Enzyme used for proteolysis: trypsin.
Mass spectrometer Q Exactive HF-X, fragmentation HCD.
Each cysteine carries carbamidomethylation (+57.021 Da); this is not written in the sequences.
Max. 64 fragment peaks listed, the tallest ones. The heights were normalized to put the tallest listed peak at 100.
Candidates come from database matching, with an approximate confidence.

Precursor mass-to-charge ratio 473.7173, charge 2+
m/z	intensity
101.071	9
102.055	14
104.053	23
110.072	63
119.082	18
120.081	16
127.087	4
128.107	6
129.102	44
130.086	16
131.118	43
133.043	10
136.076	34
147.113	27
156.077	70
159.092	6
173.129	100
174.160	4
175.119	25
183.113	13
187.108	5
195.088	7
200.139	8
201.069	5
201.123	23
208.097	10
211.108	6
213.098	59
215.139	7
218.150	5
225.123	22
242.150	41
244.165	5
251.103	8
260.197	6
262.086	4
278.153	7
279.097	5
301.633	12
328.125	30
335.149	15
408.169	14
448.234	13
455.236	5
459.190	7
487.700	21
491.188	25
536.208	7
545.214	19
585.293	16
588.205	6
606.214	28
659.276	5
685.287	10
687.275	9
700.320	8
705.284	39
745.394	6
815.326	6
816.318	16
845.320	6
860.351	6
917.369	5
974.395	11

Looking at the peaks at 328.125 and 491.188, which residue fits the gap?
It works out to 163.063, which fits tyrosine (Y) (residue mass 163.063).

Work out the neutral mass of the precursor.
Mass (neutral) 945.420 Da, computed as (m/z − 1.00728) × 2.

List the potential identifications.
IQVDYDGH
Match confidence: near certain, 99%

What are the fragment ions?
156.077 y1, 110.072 imm. H, 213.098 y2, 242.150 b2, 705.284 y6, 136.076 imm. Y, 328.125 y3, 606.214 y5, 491.188 y4, 225.123 b2-NH3, 816.318 y7-NH3, 408.169 y7-H2O²⁺, 687.275 y6-H2O, 101.071 imm. Q, 251.103 int DY-CO, 195.088 y2-H2O, 588.205 y5-H2O, 815.326 y7-H2O, 279.097 int DY

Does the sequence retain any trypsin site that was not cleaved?
None.

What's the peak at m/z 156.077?
The peak at m/z 156.077 is assigned to y1, which represents the last residue (H), charge 1+.

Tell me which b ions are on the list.
b2.

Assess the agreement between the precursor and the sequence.
That is an error of +0.9 ppm, since the calculated m/z is 473.7169.